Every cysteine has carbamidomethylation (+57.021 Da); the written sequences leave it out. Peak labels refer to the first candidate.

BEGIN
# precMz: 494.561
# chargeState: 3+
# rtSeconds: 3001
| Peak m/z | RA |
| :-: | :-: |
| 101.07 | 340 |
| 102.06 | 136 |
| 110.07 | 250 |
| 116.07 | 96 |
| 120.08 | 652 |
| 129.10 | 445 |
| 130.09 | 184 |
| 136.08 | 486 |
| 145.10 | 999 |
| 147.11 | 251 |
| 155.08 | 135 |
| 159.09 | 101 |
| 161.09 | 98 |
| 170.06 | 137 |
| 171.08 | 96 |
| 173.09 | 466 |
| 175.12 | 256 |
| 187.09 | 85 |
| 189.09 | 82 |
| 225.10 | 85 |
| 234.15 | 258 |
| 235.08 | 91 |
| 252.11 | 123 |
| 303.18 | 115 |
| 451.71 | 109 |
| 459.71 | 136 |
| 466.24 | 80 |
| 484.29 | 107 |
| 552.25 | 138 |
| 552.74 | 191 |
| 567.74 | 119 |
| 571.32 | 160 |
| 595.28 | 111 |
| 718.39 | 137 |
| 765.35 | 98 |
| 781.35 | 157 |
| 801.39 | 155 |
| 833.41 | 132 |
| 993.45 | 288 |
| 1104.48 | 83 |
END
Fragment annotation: y1 147.11; y2 234.15; y4 484.29; y5 571.32; y6 718.39; y7 833.41; y8 993.45; b2 173.09; y1-H2O 129.10; y1-NH3 130.09; y9-NH3 1104.48; y9-H2O^2 552.25; y9-NH3^2 552.74; b2-H2O 155.08; a2 145.10; internal-ST-CO 161.09; internal-ST-H2O 171.08; internal-ST 189.09; internal-SH 225.10; imm Q 101.07; imm H 110.07; imm F 120.08
Matches: {"TASTQCDFSHLSK": "firm, 99%"}
Modifications: only the fixed ones; Formula: C61H96N18O23S; Calculated monoisotopic mass: 1480.6616 Da; Explained intensity: 68%; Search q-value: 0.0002; Measured neutral mass: 1480.661 Da; Stretches of unproven order: T1-A2, S3-Q5, H10-L11

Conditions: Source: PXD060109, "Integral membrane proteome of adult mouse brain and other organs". The sample was taken from Mus musculus. Sample details: genotype: wild type; material: intestine; extract: integral membrane fraction (carbonate-extracted); time: adult. Proteolysis: trypsin.